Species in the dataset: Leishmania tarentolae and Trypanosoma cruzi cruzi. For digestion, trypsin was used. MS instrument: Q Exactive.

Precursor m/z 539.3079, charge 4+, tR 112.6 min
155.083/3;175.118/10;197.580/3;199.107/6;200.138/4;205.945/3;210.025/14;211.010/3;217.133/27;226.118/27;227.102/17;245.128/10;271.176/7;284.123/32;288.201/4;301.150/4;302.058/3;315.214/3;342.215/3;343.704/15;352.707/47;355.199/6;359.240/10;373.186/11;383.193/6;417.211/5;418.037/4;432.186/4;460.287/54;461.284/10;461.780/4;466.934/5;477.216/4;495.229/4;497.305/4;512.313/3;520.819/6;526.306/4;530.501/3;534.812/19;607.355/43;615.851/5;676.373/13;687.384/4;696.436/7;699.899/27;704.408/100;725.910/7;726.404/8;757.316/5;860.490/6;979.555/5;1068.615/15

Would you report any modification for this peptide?
No.

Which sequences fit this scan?
1) AKKGPLTPQFPEGVPFTAIR (very strong, 99%)

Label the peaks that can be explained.
internal-GP 155.083, y1 175.118, internal-TP 199.107, b2 200.138, internal-FP-CO 217.133, internal-PQ 226.118, internal-PE 227.102, internal-FP 245.128, y2-NH3 271.176, internal-PEG 284.123, y2 288.201, y3-NH3 342.215, y6-H2O++ 343.704, y6++ 352.707, y3 359.240, internal-PQF 373.186, internal-PEGV 383.193, internal-PFTA 417.211, y4 460.287, b9++ 461.284, b10-NH3++ 526.306, b10++ 534.812, y5 607.355, b13++ 676.373, y6-NH3 687.384, b7 696.436, y6 704.408, b14++ 725.910, y8 860.490, b10 1068.615

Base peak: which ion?
m/z 704.408 is assigned as y6, that is, the last 6 residues (PFTAIR), charge 1+.

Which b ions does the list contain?
b2, b7, b9, b10, b13 and b14.

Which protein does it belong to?
Uncharacterized protein (C4B63_17g129c, A0A2V2VKQ3, Trypanosoma cruzi), residues 91 to 110; it is shared, with other genes numbering 1.

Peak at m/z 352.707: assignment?
Peak at m/z 352.707, assigned y6++: the last 6 residues (PFTAIR), charge 2+.